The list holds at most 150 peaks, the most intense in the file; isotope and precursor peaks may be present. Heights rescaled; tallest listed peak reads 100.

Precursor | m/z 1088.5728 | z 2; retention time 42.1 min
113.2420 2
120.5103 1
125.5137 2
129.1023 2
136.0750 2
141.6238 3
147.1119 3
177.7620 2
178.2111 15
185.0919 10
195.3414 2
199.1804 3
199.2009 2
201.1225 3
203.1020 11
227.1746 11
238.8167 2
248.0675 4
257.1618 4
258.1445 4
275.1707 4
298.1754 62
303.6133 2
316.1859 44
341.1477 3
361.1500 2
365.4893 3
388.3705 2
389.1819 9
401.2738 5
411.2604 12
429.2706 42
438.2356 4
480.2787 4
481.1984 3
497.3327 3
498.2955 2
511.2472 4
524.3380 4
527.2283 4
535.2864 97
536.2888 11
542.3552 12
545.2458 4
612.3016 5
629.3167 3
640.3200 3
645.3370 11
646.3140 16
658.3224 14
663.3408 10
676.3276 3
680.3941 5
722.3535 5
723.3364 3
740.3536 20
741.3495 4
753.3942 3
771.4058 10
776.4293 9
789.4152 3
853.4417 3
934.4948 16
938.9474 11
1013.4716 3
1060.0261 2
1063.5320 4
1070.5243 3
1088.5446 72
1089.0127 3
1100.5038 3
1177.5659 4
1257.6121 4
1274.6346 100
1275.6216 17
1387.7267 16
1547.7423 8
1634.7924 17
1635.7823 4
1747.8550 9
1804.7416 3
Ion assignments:
ion	m/z
y1-H2O	129.1023
Imm-Y	136.0750
y1	147.1119
b2-H2O	185.0919
int II-CO	199.1804
int IS	201.1225
b2	203.1020
int II	227.1746
int SC[+57.0215]	248.0675
y2-H2O	257.1618
y2-NH3	258.1445
y2	275.1707
b3-H2O	298.1754
b3	316.1859
int PNE	341.1477
int ISC[+57.0215]	361.1500
int QPY	389.1819
a4	401.2738
b4-H2O	411.2604
b4	429.2706
y3	438.2356
b5-H2O	524.3380
y4	535.2864
y4 13C	536.2888
b5	542.3552
int PNEGTL	612.3016
y11-NH3(2+)	629.3167
y5-NH3	646.3140
y5	663.3408
b7-H2O	771.4058
y6	776.4293
b7	789.4152
y8	934.4948
y9	1063.5320
y10	1177.5659
y11-NH3	1257.6121
y11	1274.6346
y11 13C	1275.6216
y12	1387.7267
y13	1547.7423
y14	1634.7924
y14 13C	1635.7823
y15	1747.8550
Matches:
* TTIIISC[+57.0215]LPNEGTLQPYQK, almost certain, 99%
Elemental formula: C96H158N24O31S; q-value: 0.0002; Measured neutral mass: 2175.131 Da; Peptide ends: one end was not made by the enzyme

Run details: Sample details: run type: standard; material: synthetic tryptic peptide pool. Acquired on Orbitrap Fusion ETD with HCD. Sample: chemically synthesised peptides.